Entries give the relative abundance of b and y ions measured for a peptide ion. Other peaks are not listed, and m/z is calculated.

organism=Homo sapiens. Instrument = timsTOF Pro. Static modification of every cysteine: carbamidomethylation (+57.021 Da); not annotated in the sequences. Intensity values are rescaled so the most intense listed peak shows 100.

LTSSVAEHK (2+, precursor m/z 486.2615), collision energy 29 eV
284.17|88 y2
413.21|74 y3
484.25|49 y4
583.32|58 y5
670.35|42 y6
757.38|100 y7
825.41|48 b8
858.43|36 y8

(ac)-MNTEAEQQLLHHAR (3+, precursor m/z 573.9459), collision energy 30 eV
383.21|54 y3
501.78|52 y8^2
520.27|81 y4
566.30|100 y9^2
601.82|86 y10^2
633.36|85 y5
666.34|70 y11^2
716.87|26 y12^2
718.27|48 b6
746.44|69 y6
773.89|65 y13^2
874.50|60 y7
1002.56|55 y8
1202.64|37 y10

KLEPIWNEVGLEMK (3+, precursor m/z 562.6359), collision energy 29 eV
278.15|37 y2
371.23|41 b3
407.20|34 y3
468.28|27 b4
505.77|28 b8^2
520.28|24 y4
577.30|100 y5
581.37|34 b5
640.36|13 b11^2
658.34|29 y11^2
676.37|53 y6
767.45|10 b6
779.40|2 y13^2
805.41|21 y7
881.49|17 b7
919.46|25 y8
1010.53|12 b8
1105.53|20 y9

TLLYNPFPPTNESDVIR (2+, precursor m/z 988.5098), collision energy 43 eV
328.22|69 b3
491.29|78 b4
502.30|38 y4
605.33|42 b5
718.37|100 y6
832.42|55 y7
849.45|97 b7
1030.52|38 y9
1127.57|52 y10
1274.64|17 y11
1371.69|44 y12
1485.73|42 y13
1589.75|42 b14